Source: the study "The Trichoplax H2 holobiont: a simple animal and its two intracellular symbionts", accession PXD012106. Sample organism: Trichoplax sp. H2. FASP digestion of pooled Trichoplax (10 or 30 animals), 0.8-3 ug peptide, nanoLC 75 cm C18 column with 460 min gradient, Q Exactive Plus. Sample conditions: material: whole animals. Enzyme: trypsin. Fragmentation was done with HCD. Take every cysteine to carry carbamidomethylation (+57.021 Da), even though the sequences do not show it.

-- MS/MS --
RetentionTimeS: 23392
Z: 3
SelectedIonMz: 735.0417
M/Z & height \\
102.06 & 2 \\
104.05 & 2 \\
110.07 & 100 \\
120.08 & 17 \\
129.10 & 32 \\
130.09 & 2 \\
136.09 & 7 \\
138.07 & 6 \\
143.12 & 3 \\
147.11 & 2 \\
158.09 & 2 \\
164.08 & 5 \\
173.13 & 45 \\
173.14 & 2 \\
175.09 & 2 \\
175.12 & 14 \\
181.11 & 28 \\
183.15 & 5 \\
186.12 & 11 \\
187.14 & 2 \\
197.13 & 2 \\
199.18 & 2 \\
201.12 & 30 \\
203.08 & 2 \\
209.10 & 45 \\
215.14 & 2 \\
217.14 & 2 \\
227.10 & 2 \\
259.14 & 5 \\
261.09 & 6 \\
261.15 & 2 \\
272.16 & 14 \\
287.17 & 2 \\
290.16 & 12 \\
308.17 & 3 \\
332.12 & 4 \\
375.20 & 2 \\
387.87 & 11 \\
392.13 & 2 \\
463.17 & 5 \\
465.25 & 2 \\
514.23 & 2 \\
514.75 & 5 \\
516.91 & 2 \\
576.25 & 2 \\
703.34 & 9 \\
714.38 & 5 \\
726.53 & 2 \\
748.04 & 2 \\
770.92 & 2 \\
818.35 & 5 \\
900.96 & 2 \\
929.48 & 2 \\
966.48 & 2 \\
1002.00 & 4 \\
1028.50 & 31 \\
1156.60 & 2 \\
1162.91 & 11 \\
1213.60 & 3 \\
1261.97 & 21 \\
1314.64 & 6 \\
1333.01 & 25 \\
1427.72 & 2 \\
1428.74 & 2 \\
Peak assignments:
102.06  imm. E
104.05  imm. M
158.09  y1-NH3
173.13  a2
175.12  y1
201.12  b2
272.16  b3
287.17  TGK internal
332.12  AME internal
375.20  y3
392.13  MEM internal
463.17  AMEM internal
514.23  b5-H2O
514.75  y9++
703.34  y6
714.38  y13++
770.92  y14++
818.35  y7
900.96  y16++
966.48  y17++
1002.00  y18++
1028.50  y9
1156.60  y10
1213.60  y11
1314.64  y12
1427.72  y13
Candidate sequences:
* SLAMEMILTGKPIDAQEAER | 0.99
Modified residues: none
Theoretical neutral mass: 2202.1024 Da
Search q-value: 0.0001
Order not fixed by the main ion series: S1-L2, E5-M6, P12-I13, A15-E17, A18-E19